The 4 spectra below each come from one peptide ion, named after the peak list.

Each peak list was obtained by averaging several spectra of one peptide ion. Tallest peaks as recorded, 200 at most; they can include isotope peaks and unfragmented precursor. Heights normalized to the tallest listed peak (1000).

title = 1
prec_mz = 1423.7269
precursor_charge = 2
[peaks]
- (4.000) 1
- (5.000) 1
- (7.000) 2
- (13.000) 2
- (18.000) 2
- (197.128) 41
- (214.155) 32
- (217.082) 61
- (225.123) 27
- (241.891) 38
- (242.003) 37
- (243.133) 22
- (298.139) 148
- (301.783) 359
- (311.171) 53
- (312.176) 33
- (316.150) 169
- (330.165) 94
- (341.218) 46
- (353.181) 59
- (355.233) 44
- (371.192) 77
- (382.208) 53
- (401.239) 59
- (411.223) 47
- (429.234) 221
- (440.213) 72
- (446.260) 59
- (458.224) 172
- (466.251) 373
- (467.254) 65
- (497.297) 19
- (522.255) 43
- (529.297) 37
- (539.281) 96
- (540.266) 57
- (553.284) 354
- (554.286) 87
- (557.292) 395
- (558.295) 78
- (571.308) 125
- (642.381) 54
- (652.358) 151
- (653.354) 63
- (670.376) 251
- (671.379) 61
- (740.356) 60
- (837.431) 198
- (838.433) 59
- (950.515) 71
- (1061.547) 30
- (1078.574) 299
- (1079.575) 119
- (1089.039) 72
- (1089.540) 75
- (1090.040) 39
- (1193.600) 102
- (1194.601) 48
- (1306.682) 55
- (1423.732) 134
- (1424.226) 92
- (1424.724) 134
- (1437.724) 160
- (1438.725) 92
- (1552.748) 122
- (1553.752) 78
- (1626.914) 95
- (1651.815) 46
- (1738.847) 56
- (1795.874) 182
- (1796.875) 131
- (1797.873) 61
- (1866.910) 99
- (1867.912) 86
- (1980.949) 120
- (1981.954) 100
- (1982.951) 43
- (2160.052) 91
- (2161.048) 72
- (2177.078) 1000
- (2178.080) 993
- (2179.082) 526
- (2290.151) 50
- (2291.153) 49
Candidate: VSELQIPVNAGSVDMLDQLGQVSPGHR (confidence 99%)
Ion assignments:
  197.128 internal PV
  217.082 internal SE
  225.123 internal EL-H2O
  243.133 internal EL
  298.139 b3-H2O
  311.171 internal PVN
  316.150 b3
  330.165 internal SEL
  353.181 internal ELQ-H2O
  355.233 internal LQI
  371.192 internal ELQ
  382.208 internal PVNA
  401.239 a4
  411.223 b4-H2O
  429.234 b4
  458.224 internal SELQ
  466.251 y4
  467.254 y4 13C
  529.297 a5
  539.281 b5-H2O
  540.266 b5-NH3
  553.284 y5
  554.286 y5 13C
  557.292 b5
  558.295 b5 13C
  642.381 a6
  670.376 b6
  671.379 b6 13C
  837.431 y8
  838.433 y8 13C
  950.515 y9
  1061.547 y10-NH3
  1078.574 y10
  1079.575 y10 13C
  1089.039 y21^2+
  1089.540 y21^2+ 13C
  1090.040 y21^2+ 13C2
  1193.600 y11
  1194.601 y11 13C
  1306.682 y12
  1423.732 parent^2+
  1424.226 parent^2+ 13C
  1424.724 parent^2+ 13C2
  1437.724 y13
  1438.725 y13 13C
  1552.748 y14
  1553.752 y14 13C
  1651.815 y15
  1738.847 y16
  1795.874 y17
  1796.875 y17 13C
  1797.873 y17 13C2
  1866.910 y18
  1867.912 y18 13C
  1980.949 y19
  1981.954 y19 13C
  1982.951 y19 13C2
  2160.052 y21-NH3
  2161.048 y21-NH3 13C
  2177.078 y21
  2178.080 y21 13C
  2179.082 y21 13C2
  2290.151 y22
  2291.153 y22 13C

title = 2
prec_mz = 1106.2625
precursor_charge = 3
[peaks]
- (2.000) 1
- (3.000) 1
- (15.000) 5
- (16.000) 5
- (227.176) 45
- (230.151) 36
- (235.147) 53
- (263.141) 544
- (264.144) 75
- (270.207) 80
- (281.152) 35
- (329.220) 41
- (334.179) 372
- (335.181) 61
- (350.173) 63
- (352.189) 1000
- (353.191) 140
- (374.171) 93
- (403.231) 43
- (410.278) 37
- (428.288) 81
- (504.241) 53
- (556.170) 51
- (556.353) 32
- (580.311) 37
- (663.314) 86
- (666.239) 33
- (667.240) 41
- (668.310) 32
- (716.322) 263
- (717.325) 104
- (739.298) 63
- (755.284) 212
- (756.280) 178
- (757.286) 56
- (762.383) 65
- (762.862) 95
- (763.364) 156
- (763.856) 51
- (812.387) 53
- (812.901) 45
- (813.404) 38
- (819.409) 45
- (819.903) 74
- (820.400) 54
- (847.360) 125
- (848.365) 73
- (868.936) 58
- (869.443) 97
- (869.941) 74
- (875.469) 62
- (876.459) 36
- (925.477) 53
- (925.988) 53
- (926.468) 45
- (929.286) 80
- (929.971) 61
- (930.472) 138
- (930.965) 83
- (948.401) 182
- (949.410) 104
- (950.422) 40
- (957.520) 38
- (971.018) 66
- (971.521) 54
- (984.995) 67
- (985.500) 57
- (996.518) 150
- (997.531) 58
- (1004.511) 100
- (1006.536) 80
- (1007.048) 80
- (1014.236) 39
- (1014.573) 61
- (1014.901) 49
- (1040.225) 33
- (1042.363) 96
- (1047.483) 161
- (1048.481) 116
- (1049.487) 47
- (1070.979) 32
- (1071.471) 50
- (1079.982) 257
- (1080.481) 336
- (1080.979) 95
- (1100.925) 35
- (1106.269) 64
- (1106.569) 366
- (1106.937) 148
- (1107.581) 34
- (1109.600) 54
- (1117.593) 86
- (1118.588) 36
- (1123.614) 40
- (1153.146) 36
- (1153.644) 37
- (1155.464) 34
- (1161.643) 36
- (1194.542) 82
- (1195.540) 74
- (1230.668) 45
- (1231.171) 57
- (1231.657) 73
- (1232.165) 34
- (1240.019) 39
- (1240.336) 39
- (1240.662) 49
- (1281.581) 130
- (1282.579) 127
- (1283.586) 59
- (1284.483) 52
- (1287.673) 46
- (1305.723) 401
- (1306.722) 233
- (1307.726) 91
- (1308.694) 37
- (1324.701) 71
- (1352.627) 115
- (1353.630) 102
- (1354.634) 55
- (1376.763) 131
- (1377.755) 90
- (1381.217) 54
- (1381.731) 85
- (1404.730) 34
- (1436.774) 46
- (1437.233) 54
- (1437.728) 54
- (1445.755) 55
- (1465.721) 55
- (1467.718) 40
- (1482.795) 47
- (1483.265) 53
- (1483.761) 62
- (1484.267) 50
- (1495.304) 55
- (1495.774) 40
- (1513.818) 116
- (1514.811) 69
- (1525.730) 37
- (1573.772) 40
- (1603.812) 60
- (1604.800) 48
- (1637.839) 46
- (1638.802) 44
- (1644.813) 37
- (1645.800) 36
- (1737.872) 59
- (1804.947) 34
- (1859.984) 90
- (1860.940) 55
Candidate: VTKVQNWTDALFSLTVHAPVLPFTAGQFTK (confidence 90%)
Ion assignments:
  230.151 y2-H2O
  329.220 b3
  410.278 b4-H2O
  428.288 b4
  556.353 b5
  580.311 y5
  957.520 b8
  971.018 b17^2+
  971.521 b17^2+ 13C
  996.518 y9
  997.531 y9 13C
  1006.536 b18^2+
  1007.048 b18^2+ 13C
  1106.269 parent^3+
  1109.600 y10
  1305.723 y12
  1306.722 y12 13C
  1307.726 y12 13C2
  1376.763 y13
  1377.755 y13 13C
  1381.217 y25^2+
  1381.731 y25^2+ 13C
  1513.818 y14
  1514.811 y14 13C

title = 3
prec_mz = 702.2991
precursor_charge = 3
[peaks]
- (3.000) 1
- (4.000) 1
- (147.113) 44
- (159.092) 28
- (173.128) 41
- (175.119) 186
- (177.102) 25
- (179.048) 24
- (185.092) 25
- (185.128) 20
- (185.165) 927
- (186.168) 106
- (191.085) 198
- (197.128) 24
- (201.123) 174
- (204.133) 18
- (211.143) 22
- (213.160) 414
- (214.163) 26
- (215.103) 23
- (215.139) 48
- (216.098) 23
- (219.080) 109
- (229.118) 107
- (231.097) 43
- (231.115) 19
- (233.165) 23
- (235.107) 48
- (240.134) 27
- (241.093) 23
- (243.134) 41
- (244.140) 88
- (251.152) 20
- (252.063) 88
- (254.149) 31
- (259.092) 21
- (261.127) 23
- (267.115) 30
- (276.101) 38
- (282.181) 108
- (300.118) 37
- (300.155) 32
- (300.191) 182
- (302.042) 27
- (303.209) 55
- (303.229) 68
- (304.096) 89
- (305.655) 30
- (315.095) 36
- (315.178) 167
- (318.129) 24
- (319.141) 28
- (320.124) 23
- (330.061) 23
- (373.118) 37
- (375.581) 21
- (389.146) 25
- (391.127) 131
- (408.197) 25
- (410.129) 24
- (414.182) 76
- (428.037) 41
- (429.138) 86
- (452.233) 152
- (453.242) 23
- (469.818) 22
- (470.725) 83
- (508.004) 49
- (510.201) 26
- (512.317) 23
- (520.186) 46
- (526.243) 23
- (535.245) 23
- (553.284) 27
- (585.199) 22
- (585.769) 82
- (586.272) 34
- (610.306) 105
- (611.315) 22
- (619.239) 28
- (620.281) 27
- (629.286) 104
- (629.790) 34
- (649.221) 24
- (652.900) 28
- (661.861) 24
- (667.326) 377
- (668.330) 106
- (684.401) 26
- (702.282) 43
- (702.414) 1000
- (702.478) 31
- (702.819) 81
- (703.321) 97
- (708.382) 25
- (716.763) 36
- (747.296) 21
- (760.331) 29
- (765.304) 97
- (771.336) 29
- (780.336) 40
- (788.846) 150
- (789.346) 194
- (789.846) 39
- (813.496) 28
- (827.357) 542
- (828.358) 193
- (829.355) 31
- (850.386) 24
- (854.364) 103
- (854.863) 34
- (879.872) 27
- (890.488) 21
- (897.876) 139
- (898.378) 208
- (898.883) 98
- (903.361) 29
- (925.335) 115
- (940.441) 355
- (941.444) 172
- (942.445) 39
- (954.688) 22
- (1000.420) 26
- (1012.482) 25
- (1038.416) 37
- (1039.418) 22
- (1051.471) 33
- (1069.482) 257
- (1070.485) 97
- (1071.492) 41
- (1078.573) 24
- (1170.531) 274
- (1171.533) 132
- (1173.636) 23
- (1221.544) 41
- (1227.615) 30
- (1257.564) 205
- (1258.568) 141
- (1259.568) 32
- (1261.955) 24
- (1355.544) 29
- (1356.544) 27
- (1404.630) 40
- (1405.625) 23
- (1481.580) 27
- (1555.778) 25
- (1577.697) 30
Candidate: VLSMGDFSTELC(cam)GGTH(ph)ASR (confidence 90%)
Ion assignments:
  175.119 y1
  185.165 a2
  186.168 a2 13C
  213.160 b2
  214.163 b2 13C
  216.098 internal GGT
  244.140 y2-H2O
  276.101 internal SMG
  282.181 b3-H2O
  300.118 internal STE-H2O
  300.191 b3
  304.096 internal MGD
  315.178 y3-H2O
  318.129 internal STE
  320.124 internal GDF
  391.127 internal SMGD
  747.296 y7-H2O
  765.304 y7
  903.361 y16^2+
  925.335 y8
  1038.416 y9
  1039.418 y9 13C
  1355.544 y12
  1356.544 y12 13C

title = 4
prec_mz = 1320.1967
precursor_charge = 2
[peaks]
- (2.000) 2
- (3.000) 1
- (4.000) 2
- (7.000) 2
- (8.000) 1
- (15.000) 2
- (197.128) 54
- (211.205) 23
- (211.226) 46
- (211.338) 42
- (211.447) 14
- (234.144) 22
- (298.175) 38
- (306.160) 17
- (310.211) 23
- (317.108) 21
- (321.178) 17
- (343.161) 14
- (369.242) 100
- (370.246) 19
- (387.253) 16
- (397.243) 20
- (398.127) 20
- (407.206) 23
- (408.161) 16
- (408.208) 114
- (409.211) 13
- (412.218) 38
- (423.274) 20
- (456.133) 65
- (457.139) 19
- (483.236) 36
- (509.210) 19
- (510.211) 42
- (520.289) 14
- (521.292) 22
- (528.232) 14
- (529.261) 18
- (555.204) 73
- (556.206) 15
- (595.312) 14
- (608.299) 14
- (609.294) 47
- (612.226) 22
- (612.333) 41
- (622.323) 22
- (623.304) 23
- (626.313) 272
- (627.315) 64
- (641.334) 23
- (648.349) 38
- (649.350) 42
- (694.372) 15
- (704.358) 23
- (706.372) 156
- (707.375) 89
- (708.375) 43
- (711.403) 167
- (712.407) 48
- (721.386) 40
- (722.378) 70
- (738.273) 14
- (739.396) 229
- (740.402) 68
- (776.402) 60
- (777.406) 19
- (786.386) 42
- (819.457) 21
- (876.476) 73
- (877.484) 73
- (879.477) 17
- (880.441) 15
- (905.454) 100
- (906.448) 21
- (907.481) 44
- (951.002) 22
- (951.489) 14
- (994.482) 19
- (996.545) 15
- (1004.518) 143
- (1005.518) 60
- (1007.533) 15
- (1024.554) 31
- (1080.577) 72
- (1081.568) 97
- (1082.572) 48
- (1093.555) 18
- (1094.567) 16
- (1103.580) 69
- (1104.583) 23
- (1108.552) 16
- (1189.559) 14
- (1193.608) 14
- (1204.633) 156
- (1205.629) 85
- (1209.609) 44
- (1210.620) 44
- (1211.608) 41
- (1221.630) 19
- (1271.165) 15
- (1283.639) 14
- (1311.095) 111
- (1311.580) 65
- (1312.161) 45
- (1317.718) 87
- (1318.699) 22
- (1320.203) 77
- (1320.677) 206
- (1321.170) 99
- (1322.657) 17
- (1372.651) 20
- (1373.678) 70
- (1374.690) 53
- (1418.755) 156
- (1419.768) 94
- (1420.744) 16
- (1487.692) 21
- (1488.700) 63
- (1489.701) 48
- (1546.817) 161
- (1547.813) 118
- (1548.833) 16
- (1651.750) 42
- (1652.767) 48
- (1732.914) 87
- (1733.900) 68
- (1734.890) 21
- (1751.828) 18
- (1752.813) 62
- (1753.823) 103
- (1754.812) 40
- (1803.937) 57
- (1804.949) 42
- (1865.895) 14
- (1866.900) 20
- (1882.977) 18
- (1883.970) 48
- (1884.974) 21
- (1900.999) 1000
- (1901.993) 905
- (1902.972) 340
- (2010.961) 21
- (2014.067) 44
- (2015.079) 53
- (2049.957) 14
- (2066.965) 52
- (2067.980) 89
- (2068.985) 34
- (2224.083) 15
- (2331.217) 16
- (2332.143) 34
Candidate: VPLSNDIPAWQTLTVVEQQLTMR (confidence 99%)
Ion assignments:
  197.128 b2
  298.175 internal PLS
  306.160 y2
  310.211 b3
  317.108 internal SND
  343.161 internal NDI
  397.243 b4
  407.206 y3
  412.218 internal PLSN
  483.236 internal PAWQ
  520.289 y4
  608.299 b6-H2O
  609.294 b6-NH3
  626.313 b6
  627.315 b6 13C
  648.349 y5
  711.403 a7
  712.407 a7 13C
  721.386 b7-H2O
  722.378 b7-NH3
  739.396 b7
  740.402 b7 13C
  776.402 y6
  777.406 y6 13C
  905.454 y7
  906.448 y7 13C
  907.481 b9
  951.002 y16^2+
  951.489 y16^2+ 13C
  1004.518 y8
  1005.518 y8 13C
  1007.533 y17^2+
  1093.555 b10
  1094.567 b10 13C
  1103.580 y9
  1104.583 y9 13C
  1204.633 y10
  1205.629 y10 13C
  1221.630 b11
  1317.718 y11
  1320.203 parent^2+
  1322.657 b12
  1418.755 y12
  1419.768 y12 13C
  1546.817 y13
  1547.813 y13 13C
  1548.833 y13 13C2
  1732.914 y14
  1733.900 y14 13C
  1734.890 y14 13C2
  1803.937 y15
  1804.949 y15 13C
  1882.977 y16-H2O
  1883.970 y16-NH3
  1884.974 y16-NH3 13C
  1900.999 y16
  1901.993 y16 13C
  1902.972 y16 13C2
  2014.067 y17
  2015.079 y17 13C

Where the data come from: Biological source: Escherichia coli. Fragmentation method: HCD.